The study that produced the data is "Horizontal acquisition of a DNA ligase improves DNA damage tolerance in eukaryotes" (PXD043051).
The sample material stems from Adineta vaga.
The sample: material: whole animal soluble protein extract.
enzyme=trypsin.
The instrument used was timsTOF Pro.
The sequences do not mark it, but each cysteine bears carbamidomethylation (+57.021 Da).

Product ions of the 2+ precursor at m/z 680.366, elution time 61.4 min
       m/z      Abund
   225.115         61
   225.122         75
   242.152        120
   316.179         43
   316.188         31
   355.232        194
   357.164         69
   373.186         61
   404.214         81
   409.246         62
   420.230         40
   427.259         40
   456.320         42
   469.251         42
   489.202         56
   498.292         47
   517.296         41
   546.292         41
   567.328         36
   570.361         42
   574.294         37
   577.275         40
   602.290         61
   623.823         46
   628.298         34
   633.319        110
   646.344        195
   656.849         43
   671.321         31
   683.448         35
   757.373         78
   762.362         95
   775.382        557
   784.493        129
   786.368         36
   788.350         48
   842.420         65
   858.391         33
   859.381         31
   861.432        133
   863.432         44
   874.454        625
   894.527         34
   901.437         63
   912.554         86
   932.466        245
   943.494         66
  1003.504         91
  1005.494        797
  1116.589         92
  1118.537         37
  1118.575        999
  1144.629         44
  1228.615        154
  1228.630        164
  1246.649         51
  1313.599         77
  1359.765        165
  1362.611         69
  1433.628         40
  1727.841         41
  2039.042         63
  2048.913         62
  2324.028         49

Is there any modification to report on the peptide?
Negative.

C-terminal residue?
Lysine [K].

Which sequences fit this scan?
1. LQLMVEEIDAAK - 99%

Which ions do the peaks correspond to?
b2-NH3 225.12; b2 242.15; b3 355.23; y4 404.21; b4-NH3 469.25; internal MVEE 489.20; y5 517.30; b5-H2O 567.33; y11^2 623.82; y6 646.34; y7-H2O 757.37; y7 775.38; y8 874.45; y9 1005.49; y10 1118.58; y11-H2O 1228.63; y11 1246.65

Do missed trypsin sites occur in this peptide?
The peptide contains none.

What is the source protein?
Uncharacterized protein (XAT740_LOCUS47940, A0A816B333, Adineta ricciae), residues 168 to 179 (shared; other genes: 7).

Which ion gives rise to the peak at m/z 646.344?
m/z 646.344 is assigned as y6, that is, the last 6 residues (EIDAAK), charge 1+.